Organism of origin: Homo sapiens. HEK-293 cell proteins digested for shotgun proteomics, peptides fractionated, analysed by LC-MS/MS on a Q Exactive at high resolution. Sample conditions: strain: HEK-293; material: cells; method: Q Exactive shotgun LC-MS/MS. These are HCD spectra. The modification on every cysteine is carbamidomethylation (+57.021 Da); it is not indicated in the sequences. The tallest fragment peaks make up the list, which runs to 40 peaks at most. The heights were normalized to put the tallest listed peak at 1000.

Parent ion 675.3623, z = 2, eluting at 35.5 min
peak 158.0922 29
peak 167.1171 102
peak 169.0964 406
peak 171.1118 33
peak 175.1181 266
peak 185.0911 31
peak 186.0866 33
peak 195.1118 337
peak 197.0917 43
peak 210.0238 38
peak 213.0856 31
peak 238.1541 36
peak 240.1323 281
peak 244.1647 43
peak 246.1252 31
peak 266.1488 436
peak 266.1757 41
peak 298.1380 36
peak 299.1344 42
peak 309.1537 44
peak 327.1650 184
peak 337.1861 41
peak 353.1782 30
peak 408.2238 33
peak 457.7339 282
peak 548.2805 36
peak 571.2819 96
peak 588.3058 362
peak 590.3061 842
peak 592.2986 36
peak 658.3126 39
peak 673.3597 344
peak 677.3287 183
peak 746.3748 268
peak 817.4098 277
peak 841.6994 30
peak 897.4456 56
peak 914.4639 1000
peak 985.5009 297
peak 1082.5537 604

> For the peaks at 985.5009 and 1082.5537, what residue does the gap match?
Peak-to-peak difference 97.0528; matches proline (P), residue mass 97.0528.

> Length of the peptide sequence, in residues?
A total of 15 residues.

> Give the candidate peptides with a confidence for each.
VAPPAPAASPAASSR (99%)

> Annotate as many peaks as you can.
175.12 → y1
588.31 → y6
746.37 → y8
817.41 → y9
914.46 → y10
457.73 → y10^2
985.50 → y11
1082.55 → y12
590.31 → y13^2
171.11 → b2
158.09 → y1-NH3
571.28 → y6-NH3
658.31 → y7-NH3
897.45 → y10-NH3
167.12 → internal PP-CO
169.10 → internal AP
185.09 → internal SP
195.11 → internal PP
240.13 → internal APA
266.15 → internal APP
327.17 → internal PAAS
337.19 → internal APPA
408.22 → internal PAPAA